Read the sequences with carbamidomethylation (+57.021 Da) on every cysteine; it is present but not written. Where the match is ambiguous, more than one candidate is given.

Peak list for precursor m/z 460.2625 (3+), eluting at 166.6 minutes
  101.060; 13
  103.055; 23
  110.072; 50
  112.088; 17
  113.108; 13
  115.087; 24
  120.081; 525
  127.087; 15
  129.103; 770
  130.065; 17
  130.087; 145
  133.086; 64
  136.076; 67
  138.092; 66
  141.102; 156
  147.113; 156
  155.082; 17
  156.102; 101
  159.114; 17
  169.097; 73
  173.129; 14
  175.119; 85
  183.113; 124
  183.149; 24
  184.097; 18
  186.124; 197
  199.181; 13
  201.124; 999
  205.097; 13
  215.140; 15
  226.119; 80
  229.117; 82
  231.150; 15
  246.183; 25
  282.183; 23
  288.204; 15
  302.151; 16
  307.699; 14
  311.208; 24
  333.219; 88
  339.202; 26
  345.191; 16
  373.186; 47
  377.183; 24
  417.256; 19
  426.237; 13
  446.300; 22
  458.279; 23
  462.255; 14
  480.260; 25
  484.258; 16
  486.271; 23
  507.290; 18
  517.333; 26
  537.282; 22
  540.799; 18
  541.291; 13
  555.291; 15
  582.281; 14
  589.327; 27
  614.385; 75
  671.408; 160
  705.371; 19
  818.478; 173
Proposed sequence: DLFGKFGPALSVK
Match confidence: 0.99
Mods: none
Elemental formula: C66H103N15O17
Error: +0.0 ppm
Neutral mass: 1377.766 Da
Peaks accounted for: 120.08 [F immonium], 127.09 [int GP-28], 129.10 [y1-18], 130.09 [y1-17], 141.10 [int PA-28], 147.11 [y1], 155.08 [int GP], 169.10 [int PA], 186.12 [int GK], 201.12 [a2], 205.10 [int FG], 215.14 [y4-17^2], 226.12 [int GPA], 229.12 [b2], 246.18 [y2], 282.18 [int PAL], 302.15 [int FGP], 307.70 [y6^2], 333.22 [y3], 339.20 [int GPAL], 373.19 [int FGPA], 446.30 [y4], 480.26 [int FGKF], 517.33 [y5], 614.39 [y6], 671.41 [y7], 818.48 [y8]

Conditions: The sample originates from Homo sapiens. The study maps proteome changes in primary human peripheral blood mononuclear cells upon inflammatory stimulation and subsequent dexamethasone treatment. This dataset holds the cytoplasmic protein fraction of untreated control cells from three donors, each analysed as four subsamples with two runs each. Digested with trypsin. Fragmentation: HCD.